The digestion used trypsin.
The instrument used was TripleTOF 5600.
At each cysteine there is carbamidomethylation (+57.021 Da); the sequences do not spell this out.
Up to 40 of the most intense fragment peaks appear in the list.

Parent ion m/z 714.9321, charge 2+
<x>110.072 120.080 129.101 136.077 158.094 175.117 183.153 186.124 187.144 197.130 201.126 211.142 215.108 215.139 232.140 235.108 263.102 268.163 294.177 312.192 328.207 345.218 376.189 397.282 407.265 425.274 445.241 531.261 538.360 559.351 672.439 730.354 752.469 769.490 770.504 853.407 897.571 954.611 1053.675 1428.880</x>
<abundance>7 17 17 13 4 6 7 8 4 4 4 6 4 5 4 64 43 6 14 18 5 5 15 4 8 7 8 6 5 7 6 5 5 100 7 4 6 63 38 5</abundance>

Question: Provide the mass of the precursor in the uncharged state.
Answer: Neutral mass: 1427.850 Da; formula: (m/z − 1.00728) × 2.

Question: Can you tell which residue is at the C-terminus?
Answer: Arginine, i.e. R.

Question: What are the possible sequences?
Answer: DFIVGKPLTILGR (99%)

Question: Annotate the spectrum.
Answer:
120.08 → imm F
158.09 → y1-NH3
175.12 → y1
186.12 → internal-GK
187.14 → internal-LT-CO
197.13 → internal-LT-H2O
211.14 → internal-PL
215.14 → internal-LT
232.14 → y2
235.11 → a2
263.10 → b2
312.19 → internal-PLT
328.21 → y6-NH3(2+)
345.22 → y3
376.19 → b3
425.27 → internal-PLTI
538.36 → internal-PLTIL
559.35 → y5
672.44 → y6
752.47 → y7-NH3
769.49 → y7
897.57 → y8
954.61 → y9
1053.68 → y10